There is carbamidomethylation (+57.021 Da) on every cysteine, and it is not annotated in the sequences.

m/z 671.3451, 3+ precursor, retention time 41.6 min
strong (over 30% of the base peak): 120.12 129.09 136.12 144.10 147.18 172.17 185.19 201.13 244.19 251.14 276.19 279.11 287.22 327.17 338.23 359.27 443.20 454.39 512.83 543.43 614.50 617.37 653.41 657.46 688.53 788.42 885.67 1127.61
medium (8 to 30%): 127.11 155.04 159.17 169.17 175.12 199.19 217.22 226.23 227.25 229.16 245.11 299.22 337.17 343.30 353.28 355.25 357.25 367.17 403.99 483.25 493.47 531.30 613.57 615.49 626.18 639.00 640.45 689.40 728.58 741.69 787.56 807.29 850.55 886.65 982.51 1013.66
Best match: GNDLISHLYNPMNPSVLK
Assignment confidence: almost certain
Runners-up: none found
PTMs: none | Molecular formula: C89H142N24O27S | Mass error: -3.1 ppm | Share of listed intensity explained: 38% | Protein match: Phosphoenolpyruvate-protein phosphotransferase (ptsI, Q9WXI6) | Position in protein: 466-483 | Neutral mass: 2011.013 Da
Fragment matches:
* 129.09 = y1-H2O
* 136.12 = imm Y
* 144.10 = a2
* 147.18 = y1
* 155.04 = b2-NH3
* 172.17 = b2
* 287.22 = b3
* 359.27 = y3
* 543.43 = y5
* 614.50 = y16+++
* 640.45 = y6-NH3
* 657.46 = y6
* 788.42 = y7
* 807.29 = y14++
* 850.55 = b8
* 885.67 = y8
* 886.65 = y8 M+1
* 1013.66 = b9
* 1127.61 = b10

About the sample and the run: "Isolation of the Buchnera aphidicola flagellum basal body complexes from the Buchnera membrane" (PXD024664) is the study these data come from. This sample is of Buchnera aphidicola str. APS (Acyrthosiphon pisum) origin. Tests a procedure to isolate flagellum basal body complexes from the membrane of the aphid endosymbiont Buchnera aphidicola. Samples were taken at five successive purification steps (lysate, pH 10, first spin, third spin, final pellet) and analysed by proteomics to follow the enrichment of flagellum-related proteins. The peptides come from proteins digested with trypsin. Data acquired on Orbitrap Fusion. Fragment masses are of low resolution, good to about 0.5 m/z.